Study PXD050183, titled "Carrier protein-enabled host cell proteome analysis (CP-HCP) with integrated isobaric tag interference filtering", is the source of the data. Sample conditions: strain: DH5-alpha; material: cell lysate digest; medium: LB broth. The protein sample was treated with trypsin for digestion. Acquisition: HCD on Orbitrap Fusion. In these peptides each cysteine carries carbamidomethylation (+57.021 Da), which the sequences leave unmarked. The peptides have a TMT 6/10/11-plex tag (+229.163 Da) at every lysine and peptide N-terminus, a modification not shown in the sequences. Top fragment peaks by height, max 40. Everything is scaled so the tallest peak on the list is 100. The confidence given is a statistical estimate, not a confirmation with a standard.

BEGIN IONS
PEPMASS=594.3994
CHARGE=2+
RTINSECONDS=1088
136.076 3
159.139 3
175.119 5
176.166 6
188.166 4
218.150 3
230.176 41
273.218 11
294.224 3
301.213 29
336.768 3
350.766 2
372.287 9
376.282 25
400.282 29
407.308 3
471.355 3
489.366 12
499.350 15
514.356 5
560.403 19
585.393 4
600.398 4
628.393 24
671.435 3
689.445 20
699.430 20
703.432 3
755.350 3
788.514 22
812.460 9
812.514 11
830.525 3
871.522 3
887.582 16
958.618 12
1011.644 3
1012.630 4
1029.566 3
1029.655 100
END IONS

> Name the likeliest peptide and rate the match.
  AVVEALK - very high

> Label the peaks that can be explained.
[(376.282, "y1 +K"), (489.366, "y2 +L"), (560.403, "y3 +A"), (689.445, "y4 +E"), (788.514, "y5 +V"), (887.582, "y6 +V"), (301.213, "b1 +A"), (400.282, "b2 +V"), (499.350, "b3 +V"), (628.393, "b4 +E"), (699.430, "b5 +A"), (812.514, "b6 +L"), (671.435, "y4-H2O"), (273.218, "a1"), (372.287, "a2"), (471.355, "a3"), (600.398, "a4"), (585.393, "precursor-H2O^2+")]

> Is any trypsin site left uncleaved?
No missed cleavages.

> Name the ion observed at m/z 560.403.
That's y3 at m/z 560.403, in other words the last 3 residues (ALK), charge 1+.

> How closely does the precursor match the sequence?
theoretical_mz=594.3918; error=+12.7 ppm.

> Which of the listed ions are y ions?
y1, y2, y3, y4, y5 and y6.